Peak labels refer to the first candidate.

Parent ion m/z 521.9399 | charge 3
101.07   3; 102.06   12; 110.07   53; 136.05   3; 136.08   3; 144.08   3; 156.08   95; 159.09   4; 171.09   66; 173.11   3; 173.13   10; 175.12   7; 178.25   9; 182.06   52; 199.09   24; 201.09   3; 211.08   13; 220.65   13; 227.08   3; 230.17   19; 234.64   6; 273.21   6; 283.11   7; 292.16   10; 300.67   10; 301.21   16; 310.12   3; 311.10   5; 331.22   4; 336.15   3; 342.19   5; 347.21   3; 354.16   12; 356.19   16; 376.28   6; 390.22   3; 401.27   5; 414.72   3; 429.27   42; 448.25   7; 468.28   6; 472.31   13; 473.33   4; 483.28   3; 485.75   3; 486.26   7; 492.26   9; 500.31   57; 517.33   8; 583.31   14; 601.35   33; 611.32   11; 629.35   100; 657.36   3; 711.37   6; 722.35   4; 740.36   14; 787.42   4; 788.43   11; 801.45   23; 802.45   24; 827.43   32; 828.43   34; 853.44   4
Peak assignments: 175.12 y1 +R | 347.21 y3 +TA | 448.25 y4 +T | 611.32 y5 +Y | 740.36 y6 +E | 853.44 y7 +I | 331.22 b1 +[TMT6plex]-T | 468.28 b2 +H | 234.64 b2 2+ | 583.31 b3 +D | 292.16 b3 2+ | 711.37 b4 +Q | 356.19 b4 2+ | 722.35 y6-H2O | 101.07 imm Q | 102.06 imm E | 110.07 imm H | 136.08 imm Y | 230.17 whole tag
Ranking: {"[TMT6plex]-THDQIEYTTAR": 0.99}
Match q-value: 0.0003; Protein: Peptidase M23 (Dhaf_1137, B8FZX3); Location: 91-101; Observed mass: 1562.798 Da

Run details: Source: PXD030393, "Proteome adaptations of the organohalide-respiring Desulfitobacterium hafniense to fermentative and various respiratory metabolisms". The sample analysed here came from Desulfitobacterium hafniense DCB-2. Sample details: strain: DCB-2; material: cells; extract: OFF-Gel peptide fraction; fraction: 05. Digest: trypsin. MS2 spectra: HCD, acquired on Orbitrap Fusion Lumos.